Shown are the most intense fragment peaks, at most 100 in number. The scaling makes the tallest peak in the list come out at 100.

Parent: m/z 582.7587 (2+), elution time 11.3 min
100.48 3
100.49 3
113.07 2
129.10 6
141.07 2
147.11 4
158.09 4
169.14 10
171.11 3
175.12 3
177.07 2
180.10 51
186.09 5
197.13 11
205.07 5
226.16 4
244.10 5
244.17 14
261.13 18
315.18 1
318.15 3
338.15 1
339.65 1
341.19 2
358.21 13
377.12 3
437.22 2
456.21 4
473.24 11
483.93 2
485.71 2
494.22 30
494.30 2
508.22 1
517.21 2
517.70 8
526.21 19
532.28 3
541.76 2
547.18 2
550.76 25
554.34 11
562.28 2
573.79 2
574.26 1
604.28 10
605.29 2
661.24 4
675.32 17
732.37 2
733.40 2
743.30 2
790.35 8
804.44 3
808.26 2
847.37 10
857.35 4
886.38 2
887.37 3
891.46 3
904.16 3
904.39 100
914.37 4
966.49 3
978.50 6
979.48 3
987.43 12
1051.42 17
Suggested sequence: IM(ox)GGDAMDNPK
Probability: 99%
Chemical formula: C46H77N13O18S2 | Bonds covered: 10 of 10 | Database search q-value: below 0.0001 | Precursor neutral mass: 1163.503 Da | Order not shown by the fragments: none
Annotated peaks: 904.39 y9 | 494.22 y10-CH4SO²⁺ | 550.76 p-CH4SO²⁺ | 526.21 y10²⁺ | 261.13 b2 | 675.32 y6 | 1051.42 y10 | 244.17 y2 | 358.21 y3 | 987.43 y10-CH4SO | 197.13 b2-CH4SO | 473.24 y4 | 604.28 y5 | 847.37 y8 | 790.35 y7 | 517.70 y10-NH3²⁺ | 129.10 y1-H2O | 205.07 int. M(ox)G | 226.16 y2-H2O | 857.35 b9-CH4SO | 456.21 y4-NH3 | 147.11 y1 | 887.37 y9-NH3 | 377.12 int. M(ox)GGD | 318.15 b3 | 341.19 y3-NH3 | 743.30 b8-CH4SO | 886.38 y9-H2O | 177.07 int. M(ox)G-CO | 517.21 y10-H2O²⁺

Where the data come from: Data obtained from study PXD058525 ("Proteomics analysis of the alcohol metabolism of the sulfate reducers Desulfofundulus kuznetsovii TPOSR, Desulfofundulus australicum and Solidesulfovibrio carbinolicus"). Recorded for this sample: material: cells; genotype: wild type; treatment: electron donor: methanol; dose: 20 mM; medium: sulfate basal medium with cobalt and vitamin B12; time: mid-exponential phase. The enzyme used for digestion was trypsin. The instrument in this experiment was Orbitrap Exploris 480; ions were fragmented by HCD.